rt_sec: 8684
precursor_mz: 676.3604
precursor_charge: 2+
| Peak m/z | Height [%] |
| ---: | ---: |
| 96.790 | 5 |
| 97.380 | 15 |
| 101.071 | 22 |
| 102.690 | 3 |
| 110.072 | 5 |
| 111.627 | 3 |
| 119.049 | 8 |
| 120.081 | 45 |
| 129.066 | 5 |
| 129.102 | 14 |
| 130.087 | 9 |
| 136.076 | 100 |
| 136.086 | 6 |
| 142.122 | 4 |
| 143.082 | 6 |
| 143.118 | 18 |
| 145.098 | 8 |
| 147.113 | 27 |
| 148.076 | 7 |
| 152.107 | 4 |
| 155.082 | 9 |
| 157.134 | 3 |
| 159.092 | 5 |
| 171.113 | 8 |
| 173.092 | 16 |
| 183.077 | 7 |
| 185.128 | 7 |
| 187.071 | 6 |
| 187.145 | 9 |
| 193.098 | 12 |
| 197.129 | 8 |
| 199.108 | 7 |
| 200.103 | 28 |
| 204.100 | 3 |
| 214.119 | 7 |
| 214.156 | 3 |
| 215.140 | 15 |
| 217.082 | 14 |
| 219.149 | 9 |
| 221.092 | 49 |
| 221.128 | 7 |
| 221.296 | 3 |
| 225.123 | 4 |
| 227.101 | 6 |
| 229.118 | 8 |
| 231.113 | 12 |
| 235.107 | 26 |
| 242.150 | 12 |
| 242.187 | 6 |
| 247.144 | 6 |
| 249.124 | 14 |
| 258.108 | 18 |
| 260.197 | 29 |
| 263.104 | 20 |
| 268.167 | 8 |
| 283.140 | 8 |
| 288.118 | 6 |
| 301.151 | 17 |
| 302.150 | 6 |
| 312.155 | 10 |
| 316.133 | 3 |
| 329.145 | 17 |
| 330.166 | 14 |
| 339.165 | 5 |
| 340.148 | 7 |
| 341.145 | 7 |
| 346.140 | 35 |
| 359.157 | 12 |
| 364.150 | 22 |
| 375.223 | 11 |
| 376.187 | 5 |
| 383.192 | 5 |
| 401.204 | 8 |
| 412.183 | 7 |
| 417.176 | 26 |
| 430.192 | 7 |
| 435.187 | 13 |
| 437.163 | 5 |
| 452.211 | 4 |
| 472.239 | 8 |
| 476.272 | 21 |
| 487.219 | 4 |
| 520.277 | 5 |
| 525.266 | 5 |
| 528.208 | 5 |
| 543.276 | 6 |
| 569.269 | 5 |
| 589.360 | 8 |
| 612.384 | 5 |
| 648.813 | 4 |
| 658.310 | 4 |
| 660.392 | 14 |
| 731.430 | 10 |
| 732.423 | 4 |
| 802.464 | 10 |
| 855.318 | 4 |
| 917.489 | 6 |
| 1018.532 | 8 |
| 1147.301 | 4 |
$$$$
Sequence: YGLTDAAALTDLK - 0.99
Formula: C60H98N14O21 | Theoretical neutral mass: 1350.7031 Da | Precursor error: +2.3 ppm | Matched intensity: 38% | Cleavages seen: 11 of 12 | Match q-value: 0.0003 | Protein match: Flagellar associated protein (CHLRE_02g081050v5, A0A2K3E0J7) | Location: 360-372 | Species: Chlamydomonas reinhardtii | Observed mass: 1350.706 Da | Residues whose order the peaks leave open: Y1-G2
Identified fragments: 129.102 y1-H2O | 130.087 y1-NH3 | 136.076 imm(Y) | 147.113 y1 | 193.098 a2 | 214.119 int. AAA | 221.092 b2 | 242.187 y2-H2O | 258.108 int. DAA | 260.197 y2 | 288.118 int. TDA | 312.155 int. LTD-H2O | 329.145 int. DAAA | 330.166 int. LTD | 359.157 int. TDAA | 375.223 y3 | 401.204 int. LTDA | 476.272 y4 | 589.360 y5 | 660.392 y6 | 731.430 y7 | 802.464 y8 | 917.489 y9 | 1018.532 y10

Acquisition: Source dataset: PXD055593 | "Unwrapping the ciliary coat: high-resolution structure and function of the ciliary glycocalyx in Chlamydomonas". Sample origin: Chlamydomonas reinhardtii. Cleavage enzyme: trypsin. Data were collected with HCD fragmentation on Q Exactive HF.